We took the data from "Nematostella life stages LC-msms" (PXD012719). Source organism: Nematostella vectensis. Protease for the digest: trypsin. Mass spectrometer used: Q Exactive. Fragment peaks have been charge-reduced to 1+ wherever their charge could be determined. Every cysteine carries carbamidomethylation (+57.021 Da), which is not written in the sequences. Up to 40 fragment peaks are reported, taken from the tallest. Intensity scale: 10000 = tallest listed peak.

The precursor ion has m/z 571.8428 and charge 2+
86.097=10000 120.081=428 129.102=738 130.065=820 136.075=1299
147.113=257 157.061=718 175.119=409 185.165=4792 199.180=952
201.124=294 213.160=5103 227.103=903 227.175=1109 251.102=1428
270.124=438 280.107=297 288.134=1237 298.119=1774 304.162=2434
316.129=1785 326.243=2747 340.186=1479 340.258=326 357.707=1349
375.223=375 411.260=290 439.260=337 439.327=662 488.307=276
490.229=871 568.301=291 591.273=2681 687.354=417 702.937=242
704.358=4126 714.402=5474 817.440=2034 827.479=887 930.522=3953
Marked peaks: 175.119 = y1 | 304.162 = y2 | 490.229 = y4 | 591.273 = y5 | 704.358 = y6 | 817.440 = y7 | 930.522 = y8 | 213.160 = b2 | 326.243 = b3 | 439.327 = b4 | 185.165 = a2 | 199.180 = int(LL-CO) | 227.175 = int(LL) | 340.258 = int(LLL) | 86.097 = immonium L/I
Rank 1: IVLLLTADER (very high)
Mods: none; Theoretical neutral mass: 1141.6707 Da; Mass error: +0.3 ppm; Protein match: VWFA domain-containing protein (NEMVEDRAFT_v1g225879, A8DW18); Residues whose order the peaks leave open: I1-V2, A7-D8